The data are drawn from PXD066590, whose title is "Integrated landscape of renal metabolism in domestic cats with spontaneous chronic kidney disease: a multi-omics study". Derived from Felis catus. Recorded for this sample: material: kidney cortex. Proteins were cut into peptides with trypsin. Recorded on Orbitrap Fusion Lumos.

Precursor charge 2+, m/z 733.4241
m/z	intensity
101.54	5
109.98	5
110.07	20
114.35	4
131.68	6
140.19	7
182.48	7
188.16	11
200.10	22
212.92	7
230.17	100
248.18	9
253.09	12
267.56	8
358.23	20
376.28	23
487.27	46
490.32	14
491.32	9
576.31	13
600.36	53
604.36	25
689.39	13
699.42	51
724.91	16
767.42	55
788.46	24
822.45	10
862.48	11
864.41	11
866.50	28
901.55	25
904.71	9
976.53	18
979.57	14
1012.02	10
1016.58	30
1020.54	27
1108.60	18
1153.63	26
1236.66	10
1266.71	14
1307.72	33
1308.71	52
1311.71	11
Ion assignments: 376.28: y1, 490.32: y2, 604.36: y3, 767.42: y4, 866.50: y5, 979.57: y6, 358.23: b1, 487.27: b2, 600.36: b3, 699.42: b4, 862.48: b5, 976.53: b6, 724.91: precursor-NH3++, 230.17: whole tag
Leading candidate: (+229.16)-QELVYNNK(+229.16) [0.99]
Precursor mass error: -0.4 ppm | Backbone bonds with an ion: 7 of 7 | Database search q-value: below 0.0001 | Protein match: Optineurin (OPTN, A0ABI7XJT6) | Residues: 346-353 | Taxon: Felis catus | Neutral mass: 1464.834 Da | Residues whose order the peaks leave open: none